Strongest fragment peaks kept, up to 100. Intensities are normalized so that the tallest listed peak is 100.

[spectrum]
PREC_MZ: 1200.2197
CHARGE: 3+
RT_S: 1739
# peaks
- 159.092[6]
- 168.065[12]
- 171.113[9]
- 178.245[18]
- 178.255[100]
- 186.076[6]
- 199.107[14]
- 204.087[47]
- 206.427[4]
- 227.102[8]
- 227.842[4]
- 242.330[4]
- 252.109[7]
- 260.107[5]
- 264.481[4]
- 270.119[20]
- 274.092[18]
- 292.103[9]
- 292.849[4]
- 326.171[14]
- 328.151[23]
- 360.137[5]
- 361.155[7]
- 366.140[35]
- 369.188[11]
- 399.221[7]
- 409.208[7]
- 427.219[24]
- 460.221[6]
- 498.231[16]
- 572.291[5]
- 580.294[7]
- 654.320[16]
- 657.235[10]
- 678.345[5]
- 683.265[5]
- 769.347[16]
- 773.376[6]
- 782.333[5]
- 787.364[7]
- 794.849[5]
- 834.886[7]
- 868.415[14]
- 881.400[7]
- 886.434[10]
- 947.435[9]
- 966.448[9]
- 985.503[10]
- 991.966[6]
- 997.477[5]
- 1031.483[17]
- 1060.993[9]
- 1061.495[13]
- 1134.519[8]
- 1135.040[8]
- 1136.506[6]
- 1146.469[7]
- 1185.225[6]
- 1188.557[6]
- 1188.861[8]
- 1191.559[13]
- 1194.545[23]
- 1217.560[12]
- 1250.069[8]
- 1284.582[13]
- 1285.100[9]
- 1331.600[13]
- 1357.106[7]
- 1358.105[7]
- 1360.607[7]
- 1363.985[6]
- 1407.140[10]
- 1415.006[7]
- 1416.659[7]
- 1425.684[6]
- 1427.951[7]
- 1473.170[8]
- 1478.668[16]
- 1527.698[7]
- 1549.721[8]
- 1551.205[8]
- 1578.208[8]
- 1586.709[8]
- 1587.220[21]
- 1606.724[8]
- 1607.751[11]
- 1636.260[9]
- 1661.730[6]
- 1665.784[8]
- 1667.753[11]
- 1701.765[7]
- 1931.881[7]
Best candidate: TPEVTC[Carbamidomethyl]VVVDVSHEDPEVQFNWYVDGVEVHN - 99%
Elemental formula: C159H232N40O54S
Intensity explained: 52%
Cleavages seen: 20 of 30
Protein match: Immunoglobulin heavy constant gamma 2 (IGHG2, P01859)
Taxon: Homo sapiens
Measured neutral mass: 3597.637 Da
Peptide ends: one end was not made by the enzyme
Order taken from the database: T1-P2, T5-V7, V11-D15, P16-E17, G26-V27, H30-N31
Ions assigned: 270.119 y2, 369.188 y3, 498.231 y4, 654.320 y6, 769.347 y7, 868.415 y8, 1031.483 y9, 1217.560 y10, 1331.600 y11, 1478.668 y12, 1606.724 y13, 1931.881 y16, 966.448 y16^2, 1250.069 y21^2, 1357.106 y23^2, 1586.709 y27^2, 1636.260 y28^2, 199.107 b2, 328.151 b3, 427.219 b4, 787.364 b7, 886.434 b8, 985.503 b9, 1667.753 b15, 947.435 b17^2, 1060.993 b19^2, 1134.519 b20^2, 1191.559 b21^2, 1284.582 b22^2, 1473.170 b25^2, 1551.205 b27^2, 252.109 y2-H2O, 1578.208 y27-NH3^2, 409.208 b4-H2O, 1407.140 b24-NH3^2, 171.113 a2, 399.221 a4, 1194.545 p-NH3^3, 227.102 internal PE, 260.107 internal C[Carbamidomethyl]V, 326.171 internal PEV, 361.155 internal VTC[Carbamidomethyl], 460.221 internal VTC[Carbamidomethyl]V, 159.092 W immonium, 1061.495 b19^2 13C, 1587.220 y27^2 13C

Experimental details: Sample: Homo sapiens. The proteins had been digested by trypsin. Fragment spectra were generated by HCD and measured on Orbitrap Fusion Lumos.